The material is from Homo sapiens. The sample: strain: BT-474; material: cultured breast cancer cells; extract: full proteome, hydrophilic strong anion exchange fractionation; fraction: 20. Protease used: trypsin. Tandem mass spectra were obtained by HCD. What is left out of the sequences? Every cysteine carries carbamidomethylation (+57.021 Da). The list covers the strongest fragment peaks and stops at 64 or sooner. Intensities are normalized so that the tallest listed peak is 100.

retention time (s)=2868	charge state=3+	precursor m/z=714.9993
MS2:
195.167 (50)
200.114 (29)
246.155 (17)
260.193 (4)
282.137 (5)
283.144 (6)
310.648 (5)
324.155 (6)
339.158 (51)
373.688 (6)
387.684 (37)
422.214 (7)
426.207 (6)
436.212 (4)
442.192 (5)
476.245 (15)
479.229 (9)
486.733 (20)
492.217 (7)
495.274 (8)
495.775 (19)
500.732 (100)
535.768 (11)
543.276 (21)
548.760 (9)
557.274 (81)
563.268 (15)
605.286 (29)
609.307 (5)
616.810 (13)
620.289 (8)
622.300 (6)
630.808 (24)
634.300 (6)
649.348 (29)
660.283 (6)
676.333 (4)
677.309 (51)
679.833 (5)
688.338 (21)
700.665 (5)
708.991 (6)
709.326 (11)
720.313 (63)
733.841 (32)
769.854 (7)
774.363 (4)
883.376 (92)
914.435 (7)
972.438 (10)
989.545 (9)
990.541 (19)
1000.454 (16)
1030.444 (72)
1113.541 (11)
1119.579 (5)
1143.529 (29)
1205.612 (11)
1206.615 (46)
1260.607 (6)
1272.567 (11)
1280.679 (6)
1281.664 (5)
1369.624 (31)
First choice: [Carbamyl]-RPEHGGPPELFYDETEAR (99%)
Formula: C93H135N27O32
Protein: 18S rRNA (guanine-N(7))-methyltransferase (BUD23, O43709)
Protein positions: 7-24
Residues the ladder does not order: P2-E3, T15-E16, A17-R18
Fragment assignments: 246.155: y2 | 476.245: y4 | 605.286: y5 | 720.313: y6 | 883.376: y7 | 442.192: y7^2+ | 1030.444: y8 | 1143.529: y9 | 1272.567: y10 | 1369.624: y11 | 733.841: y12^2+ | 972.438: y17^2+ | 200.114: b1 | 426.207: b3 | 563.268: b4 | 282.137: b4^2+ | 620.289: b5 | 310.648: b5^2+ | 677.309: b6 | 339.158: b6^2+ | 774.363: b7 | 387.684: b7^2+ | 436.212: b8^2+ | 1000.454: b9 | 500.732: b9^2+ | 1113.541: b10 | 557.274: b10^2+ | 1260.607: b11 | 630.808: b11^2+ | 769.854: b13^2+ | 660.283: b6-NH3 | 492.217: b9-NH3^2+ | 548.760: b10-NH3^2+ | 622.300: b11-NH3^2+ | 708.991: precursor-H2O^3+ | 709.326: precursor-NH3^3+ | 324.155: int. PPE